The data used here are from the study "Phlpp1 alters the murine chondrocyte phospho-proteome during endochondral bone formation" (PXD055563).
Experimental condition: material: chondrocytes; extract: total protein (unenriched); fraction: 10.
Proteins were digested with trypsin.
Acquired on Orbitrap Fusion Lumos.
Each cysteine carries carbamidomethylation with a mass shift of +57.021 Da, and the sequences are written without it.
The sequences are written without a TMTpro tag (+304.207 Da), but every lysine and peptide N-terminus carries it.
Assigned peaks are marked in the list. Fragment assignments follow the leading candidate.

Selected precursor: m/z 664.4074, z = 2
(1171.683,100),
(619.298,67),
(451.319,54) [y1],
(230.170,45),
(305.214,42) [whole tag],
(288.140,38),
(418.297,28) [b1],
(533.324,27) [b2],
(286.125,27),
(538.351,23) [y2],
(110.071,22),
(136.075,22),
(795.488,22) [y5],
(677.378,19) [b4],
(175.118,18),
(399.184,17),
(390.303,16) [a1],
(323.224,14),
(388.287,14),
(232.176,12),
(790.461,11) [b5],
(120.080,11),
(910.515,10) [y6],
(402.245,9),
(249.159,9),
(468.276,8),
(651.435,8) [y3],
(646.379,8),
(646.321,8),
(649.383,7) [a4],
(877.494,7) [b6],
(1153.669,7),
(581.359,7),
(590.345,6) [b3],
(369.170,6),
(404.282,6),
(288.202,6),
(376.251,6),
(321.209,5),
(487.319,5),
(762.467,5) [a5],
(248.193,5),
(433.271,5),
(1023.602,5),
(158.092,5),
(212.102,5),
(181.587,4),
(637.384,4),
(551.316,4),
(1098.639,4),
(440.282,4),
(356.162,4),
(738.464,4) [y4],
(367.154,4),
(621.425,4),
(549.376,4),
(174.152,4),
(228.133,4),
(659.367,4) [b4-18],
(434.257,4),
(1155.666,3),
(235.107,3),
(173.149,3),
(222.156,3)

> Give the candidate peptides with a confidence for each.
LDGSLSK (0.99)

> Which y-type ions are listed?
y1, y2, y3, y4, y5 and y6.

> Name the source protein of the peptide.
Mitochondrial inner membrane m-AAA protease component AFG3L1 (Afg3l1, Q920A7), residues 488 to 494.